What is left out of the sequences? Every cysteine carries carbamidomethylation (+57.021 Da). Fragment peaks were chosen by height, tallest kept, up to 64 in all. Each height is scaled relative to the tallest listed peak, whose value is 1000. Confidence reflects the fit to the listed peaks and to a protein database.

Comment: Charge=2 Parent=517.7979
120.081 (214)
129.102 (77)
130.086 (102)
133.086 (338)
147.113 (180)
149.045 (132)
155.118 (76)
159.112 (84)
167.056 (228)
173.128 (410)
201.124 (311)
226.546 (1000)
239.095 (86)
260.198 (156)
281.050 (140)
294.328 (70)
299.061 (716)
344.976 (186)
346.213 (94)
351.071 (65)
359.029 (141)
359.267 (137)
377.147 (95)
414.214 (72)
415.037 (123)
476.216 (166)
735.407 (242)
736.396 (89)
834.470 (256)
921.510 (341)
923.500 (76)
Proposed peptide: LSVNDFVLK
ID confidence: 0.99
Modified residues: none; Elemental formula: C48H79N11O14; Bond coverage: 6 of 8; Neutral mass: 1033.581 Da
Matched peaks:
147.113	y_1
260.198	y_2
359.267	y_3
735.407	y_6
834.470	y_7
921.510	y_8
201.124	b_2
129.102	y_1-18
130.086	y_1-17
173.128	a_2
377.147	internal-NDF
476.216	internal-VNDF
120.081	F immonium

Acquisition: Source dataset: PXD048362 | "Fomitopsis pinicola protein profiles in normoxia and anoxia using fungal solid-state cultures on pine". Species sampled: Fomitopsis pinicola. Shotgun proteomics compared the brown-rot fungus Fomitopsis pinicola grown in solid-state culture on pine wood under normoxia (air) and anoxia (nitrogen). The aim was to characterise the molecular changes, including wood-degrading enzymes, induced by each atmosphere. Proteins were subjected to digestion with trypsin. MS/MS acquired on Orbitrap Exploris 480.